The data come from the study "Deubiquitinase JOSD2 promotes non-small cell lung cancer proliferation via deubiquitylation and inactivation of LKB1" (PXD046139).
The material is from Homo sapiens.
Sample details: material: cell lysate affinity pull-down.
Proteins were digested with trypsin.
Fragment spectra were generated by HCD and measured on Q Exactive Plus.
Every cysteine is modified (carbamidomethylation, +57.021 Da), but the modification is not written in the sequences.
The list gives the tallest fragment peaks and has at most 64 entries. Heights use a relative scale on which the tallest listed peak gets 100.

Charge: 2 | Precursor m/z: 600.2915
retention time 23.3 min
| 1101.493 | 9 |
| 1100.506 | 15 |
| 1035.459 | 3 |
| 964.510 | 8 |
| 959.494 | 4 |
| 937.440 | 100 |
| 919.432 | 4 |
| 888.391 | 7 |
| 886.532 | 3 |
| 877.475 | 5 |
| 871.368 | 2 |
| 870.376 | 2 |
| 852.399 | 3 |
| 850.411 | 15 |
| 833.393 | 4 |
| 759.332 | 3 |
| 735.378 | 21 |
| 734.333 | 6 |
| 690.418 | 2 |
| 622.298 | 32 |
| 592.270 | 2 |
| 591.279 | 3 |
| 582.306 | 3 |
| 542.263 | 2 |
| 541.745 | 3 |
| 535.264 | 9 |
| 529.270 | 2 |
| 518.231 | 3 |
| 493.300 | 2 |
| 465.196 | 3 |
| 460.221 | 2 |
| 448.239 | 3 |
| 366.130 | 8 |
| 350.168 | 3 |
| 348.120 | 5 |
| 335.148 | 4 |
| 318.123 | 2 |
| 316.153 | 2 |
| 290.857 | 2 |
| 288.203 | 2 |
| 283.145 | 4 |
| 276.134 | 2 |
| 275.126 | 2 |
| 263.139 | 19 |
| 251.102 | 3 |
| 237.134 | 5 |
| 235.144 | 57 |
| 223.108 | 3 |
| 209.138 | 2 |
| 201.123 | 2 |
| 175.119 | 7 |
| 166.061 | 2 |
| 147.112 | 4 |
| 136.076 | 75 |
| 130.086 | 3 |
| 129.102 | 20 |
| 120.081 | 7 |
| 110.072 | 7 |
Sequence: VYSDLSSICR
Confidence: high, 99%
Other contenders: none
Elemental formula: C50H82N14O18S | Error: +2.7 ppm | Cleavages seen: 9 of 9 | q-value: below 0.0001 | Taxon: Homo sapiens | Precursor neutral mass: 1198.568 Da
Explained peaks: 175.12 -> y1+, 335.15 -> y2+, 448.24 -> y3+, 535.26 -> y4+, 622.30 -> y5+, 735.38 -> y6+, 850.41 -> y7+, 937.44 -> y8+, 1100.51 -> y9+, 263.14 -> b2+, 350.17 -> b3+, 465.20 -> b4+, 318.12 -> y2-NH3+, 518.23 -> y4-NH3+, 833.39 -> y7-NH3+, 919.43 -> y8-H2O+, 460.22 -> y8-H2O++, 541.75 -> y9-H2O++, 734.33 -> b7-H2O+, 235.14 -> a2+, 591.28 -> prec-H2O++, 201.12 -> int LS, 223.11 -> int YS-CO, 251.10 -> int YS, 316.15 -> int SDL, 348.12 -> int YSD-H2O, 366.13 -> int YSD, 136.08 -> immonium Y